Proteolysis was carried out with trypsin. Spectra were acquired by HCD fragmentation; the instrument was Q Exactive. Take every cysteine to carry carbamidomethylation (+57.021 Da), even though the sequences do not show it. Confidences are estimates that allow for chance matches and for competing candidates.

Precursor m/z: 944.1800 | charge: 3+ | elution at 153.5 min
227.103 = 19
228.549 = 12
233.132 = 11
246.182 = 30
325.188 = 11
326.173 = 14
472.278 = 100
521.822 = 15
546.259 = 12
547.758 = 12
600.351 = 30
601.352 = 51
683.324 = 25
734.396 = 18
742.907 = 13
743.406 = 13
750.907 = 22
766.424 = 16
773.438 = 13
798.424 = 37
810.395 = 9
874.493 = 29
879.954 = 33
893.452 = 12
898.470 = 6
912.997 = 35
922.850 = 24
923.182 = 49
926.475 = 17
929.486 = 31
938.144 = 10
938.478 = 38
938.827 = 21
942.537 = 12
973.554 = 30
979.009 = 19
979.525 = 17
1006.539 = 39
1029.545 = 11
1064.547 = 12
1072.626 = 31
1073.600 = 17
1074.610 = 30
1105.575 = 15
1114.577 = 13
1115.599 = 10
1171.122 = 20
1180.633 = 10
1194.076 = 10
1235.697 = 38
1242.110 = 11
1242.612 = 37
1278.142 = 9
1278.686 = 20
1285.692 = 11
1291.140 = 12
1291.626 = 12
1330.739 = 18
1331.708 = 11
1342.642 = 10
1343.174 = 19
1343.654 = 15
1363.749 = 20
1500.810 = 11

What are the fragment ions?
472.28 → y4
923.18 → prec-CH4SO^3+ isotope
1006.54 → b9
1235.70 → y11
798.42 → b14^2+
913.00 → y16^2+
879.95 → b15^2+
1072.63 → y10
929.49 → b16^2+
246.18 → y2
973.55 → y9
1074.61 → y19^2+
874.49 → y8
683.32 → b6
922.85 → prec-CH4SO^3+
750.91 → y13^2+
1171.12 → b21-H2O^2+
1363.75 → y12
227.10 → int. PE
979.01 → b17^2+
1330.74 → b12
734.40 → b13^2+
326.17 → int. PEV
773.44 → y7
1114.58 → b20-H2O^2+
1064.55 → b19-NH3^2+
942.54 → b9-CH4SO
893.45 → b8
546.26 → b5
233.13 → a2
1029.55 → b18^2+
1500.81 → y13
1285.69 → y23^2+
325.19 → int. PVQ

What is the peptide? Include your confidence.
M[+15.9949]IGLDHPLIPVQHQYVVTSTIPEVK (almost certain)